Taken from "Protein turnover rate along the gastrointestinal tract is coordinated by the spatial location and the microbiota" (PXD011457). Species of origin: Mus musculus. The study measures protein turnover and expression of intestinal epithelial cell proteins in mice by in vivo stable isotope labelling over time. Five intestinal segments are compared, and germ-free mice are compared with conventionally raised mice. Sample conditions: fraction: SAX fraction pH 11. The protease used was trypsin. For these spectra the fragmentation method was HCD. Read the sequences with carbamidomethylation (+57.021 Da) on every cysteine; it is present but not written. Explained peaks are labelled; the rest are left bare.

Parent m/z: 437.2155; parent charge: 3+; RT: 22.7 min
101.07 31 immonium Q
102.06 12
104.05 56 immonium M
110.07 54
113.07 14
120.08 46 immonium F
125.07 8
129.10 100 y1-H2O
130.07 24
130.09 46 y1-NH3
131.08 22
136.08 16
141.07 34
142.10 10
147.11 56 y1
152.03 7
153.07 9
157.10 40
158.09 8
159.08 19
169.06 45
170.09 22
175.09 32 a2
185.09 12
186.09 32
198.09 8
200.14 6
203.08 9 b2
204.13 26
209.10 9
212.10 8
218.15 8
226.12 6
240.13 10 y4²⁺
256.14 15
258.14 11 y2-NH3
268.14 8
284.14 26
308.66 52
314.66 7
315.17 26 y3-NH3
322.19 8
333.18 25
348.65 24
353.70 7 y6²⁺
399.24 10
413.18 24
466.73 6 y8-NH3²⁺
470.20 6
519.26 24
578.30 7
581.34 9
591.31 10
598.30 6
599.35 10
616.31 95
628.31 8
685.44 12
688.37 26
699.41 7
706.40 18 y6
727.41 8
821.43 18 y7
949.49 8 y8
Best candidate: MASAQDARFGQK
Confidence in the match: almost certain, 99%
PTMs: none | Monoisotopic mass: 1308.6245 Da | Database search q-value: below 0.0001 | Precursor neutral mass: 1308.625 Da